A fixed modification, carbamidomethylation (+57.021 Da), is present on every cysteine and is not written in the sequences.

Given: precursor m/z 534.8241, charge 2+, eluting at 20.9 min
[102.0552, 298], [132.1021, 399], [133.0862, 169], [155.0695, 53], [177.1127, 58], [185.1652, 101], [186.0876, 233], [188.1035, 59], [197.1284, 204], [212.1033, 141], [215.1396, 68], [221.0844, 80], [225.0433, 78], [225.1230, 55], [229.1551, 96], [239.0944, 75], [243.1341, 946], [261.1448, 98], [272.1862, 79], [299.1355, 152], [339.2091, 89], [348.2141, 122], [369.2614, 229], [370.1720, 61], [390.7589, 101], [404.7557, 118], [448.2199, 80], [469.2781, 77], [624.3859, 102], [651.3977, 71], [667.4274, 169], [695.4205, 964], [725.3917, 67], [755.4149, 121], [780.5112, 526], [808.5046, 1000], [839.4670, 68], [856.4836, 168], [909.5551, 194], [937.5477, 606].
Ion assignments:
132.1021 → y1
261.1448 → y2
856.4836 → y8
369.2614 → b3
624.3859 → b6
695.4205 → b7
348.2141 → b7++
808.5046 → b8
404.7557 → b8++
937.5477 → b9
469.2781 → b9++
243.1341 → y2-H2O
839.4670 → y8-NH3
339.2091 → b7-H2O++
185.1652 → a2
667.4274 → a7
780.5112 → a8
909.5551 → a9
102.0552 → imm E
Likeliest peptide: LVRPGTALEL [0.99]
Mods: none
Molecular formula: C48H85N13O14
Calculated mass: 1067.6339 Da
Error: -0.2 ppm
Matched intensity: 75%
Bonds covered: 6 of 9
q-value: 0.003
Taxon: Homo sapiens
Measured neutral mass: 1067.634 Da
Cleavage: one end was not made by the enzyme
Residues whose order the peaks leave open: L1-V2, P4-T6

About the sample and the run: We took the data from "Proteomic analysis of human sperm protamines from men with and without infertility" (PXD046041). Sample organism: Homo sapiens. Experimental condition: material: sperm; extract: acid-extracted protamines, gel bands of protamine 1 and 2. Digestion of the proteins employed chymotrypsin. Mass spectrometer: Orbitrap Fusion Lumos.